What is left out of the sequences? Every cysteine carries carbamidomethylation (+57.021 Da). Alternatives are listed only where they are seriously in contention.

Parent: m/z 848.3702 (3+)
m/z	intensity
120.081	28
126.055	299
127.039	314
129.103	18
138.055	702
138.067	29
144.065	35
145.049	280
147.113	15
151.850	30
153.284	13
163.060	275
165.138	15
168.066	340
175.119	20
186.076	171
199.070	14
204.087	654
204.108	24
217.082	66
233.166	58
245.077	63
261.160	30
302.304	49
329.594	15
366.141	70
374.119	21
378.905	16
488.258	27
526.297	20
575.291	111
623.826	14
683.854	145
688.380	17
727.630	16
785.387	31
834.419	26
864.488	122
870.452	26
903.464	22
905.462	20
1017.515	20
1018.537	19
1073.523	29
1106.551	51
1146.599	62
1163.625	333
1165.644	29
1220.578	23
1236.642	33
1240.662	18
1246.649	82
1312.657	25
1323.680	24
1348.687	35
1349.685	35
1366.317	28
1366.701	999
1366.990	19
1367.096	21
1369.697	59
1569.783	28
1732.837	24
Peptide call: IFTN[Glycan:HexNAc2Hex6]ISGHFK via the M+1 peak 90%
Mods: an N-glycan of composition HexNAc2Hex6 on N4; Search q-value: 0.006; Protein: Mucin-2 (Fcgbpl1, E9PVG8); Residues: 649-658; Measured neutral mass: 2542.089 Da (M+1 peak)
Peak labels: y1 +K = 147.113 | y4 +GHF = 488.258 | y5 +S = 575.291 | y6 +I = 688.380 | y8 +TN = 903.464 | b2 +IF = 261.160 | b8 = 870.452 | b9 +F = 1017.515 | y1-H2O = 129.103 | y7-NH3 = 785.387 | a2 = 233.166 | HexNAc fragment oxonium = 138.055 | HexNAc fragment oxonium = 144.065 | HexNAc-2H2O oxonium = 168.066 | HexNAc-H2O oxonium = 186.076 | HexNAc oxonium = 204.087 | HexHexNAc oxonium = 366.141 | Y1 2+ = 683.854 | Y0 = 1163.625 | Y1 = 1366.701 | Y2 = 1569.783 | immonium F = 120.081

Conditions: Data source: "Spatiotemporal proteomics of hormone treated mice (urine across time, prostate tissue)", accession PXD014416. Taxonomy: Mus musculus. Recorded for this sample: material: prostate; treatment: untreated; time: 8 weeks. The digesting enzyme was trypsin. Spectra were recorded on Q Exactive using HCD fragmentation.